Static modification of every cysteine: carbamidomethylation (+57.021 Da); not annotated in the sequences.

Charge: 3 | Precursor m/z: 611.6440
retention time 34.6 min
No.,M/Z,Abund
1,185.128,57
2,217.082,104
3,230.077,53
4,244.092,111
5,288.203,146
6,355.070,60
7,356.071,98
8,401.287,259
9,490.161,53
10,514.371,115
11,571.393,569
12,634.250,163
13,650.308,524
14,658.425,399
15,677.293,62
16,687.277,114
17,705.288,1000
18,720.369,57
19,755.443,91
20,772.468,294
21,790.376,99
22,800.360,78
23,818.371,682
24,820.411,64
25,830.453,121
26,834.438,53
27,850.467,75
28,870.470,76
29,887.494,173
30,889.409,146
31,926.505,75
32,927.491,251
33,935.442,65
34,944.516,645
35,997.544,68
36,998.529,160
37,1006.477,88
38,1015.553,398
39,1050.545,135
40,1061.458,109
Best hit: KSCEEAIAGDNSGLLLR [99%]
Calculated mass: 1831.9098 Da
Precursor mass error: +0.2 ppm
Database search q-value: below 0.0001
Protein's organism: Chaetomium thermophilum
Precursor neutral mass: 1831.910 Da
Order taken from the database: K1-E5, L16-R17
Marked peaks: 705.29 (b6); 818.37 (b7); 944.52 (y9); 571.39 (y5); 658.43 (y6); 1015.55 (y10); 772.47 (y7); 401.29 (y3); 927.49 (y9-NH3); 887.49 (y8); 634.25 (b5); 998.53 (y10-NH3); 288.20 (y2); 889.41 (b8); 514.37 (y4); 687.28 (b6-H2O); 244.09 (internal AGD); 1061.46 (b10); 790.38 (a7); 755.44 (y7-NH3); 800.36 (b7-H2O); 870.47 (y8-NH3); 926.51 (y9-H2O); 997.54 (y10-H2O); 677.29 (a6); 185.13 (internal AI); 230.08 (internal DN); 490.16 (internal CEEA)
Further peaks fit a co-eluting peptide: SEADGIPFCAR/2 at m/z 611.78, with 217.08 (b2); 650.31 (y5); 820.41 (y7); 935.44 (y8); 1006.48 (y9)

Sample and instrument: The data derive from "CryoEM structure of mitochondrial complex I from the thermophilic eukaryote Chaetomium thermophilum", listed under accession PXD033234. Sample origin: Thermochaetoides thermophila. The protease here was trypsin. Note that the data were acquired on Orbitrap Fusion Lumos with HCD fragmentation.